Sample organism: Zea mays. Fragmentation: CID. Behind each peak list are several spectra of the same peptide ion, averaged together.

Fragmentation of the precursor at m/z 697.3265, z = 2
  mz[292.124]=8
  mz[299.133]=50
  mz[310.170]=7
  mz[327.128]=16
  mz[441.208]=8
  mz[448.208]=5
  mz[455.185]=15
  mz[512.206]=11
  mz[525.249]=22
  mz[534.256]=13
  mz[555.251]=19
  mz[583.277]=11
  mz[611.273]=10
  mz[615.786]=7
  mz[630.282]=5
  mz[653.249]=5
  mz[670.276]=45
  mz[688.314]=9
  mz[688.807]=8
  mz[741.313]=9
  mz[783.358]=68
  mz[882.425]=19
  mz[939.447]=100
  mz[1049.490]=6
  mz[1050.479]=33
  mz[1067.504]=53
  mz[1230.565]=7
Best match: YYQGVIDNMYK
Assignment confidence: very strong
Chemical formula: C64H92N14O19S; Matched intensity: 98%; Order not shown by the fragments: Y10-K11
Peak labels:
ion	m/z
y2 +YK	310.170
y3 +M	441.208
y4 +N	555.251
y5 +D	670.276
y6 +I	783.358
y7 +V	882.425
y8 +G	939.447
y9 +Q	1067.504
y9^2	534.256
y10 +Y	1230.565
y10^2	615.786
b2 +YY	327.128
b3 +Q	455.185
b4 +G	512.206
b5 +V	611.273
y5-17	653.249
y9-18	1049.490
y9-17	1050.479
y9-18^2	525.249
a2	299.133
a5	583.277
p-18^2	688.314
p-17^2	688.807
YQ internal	292.124
YQGV internal	448.208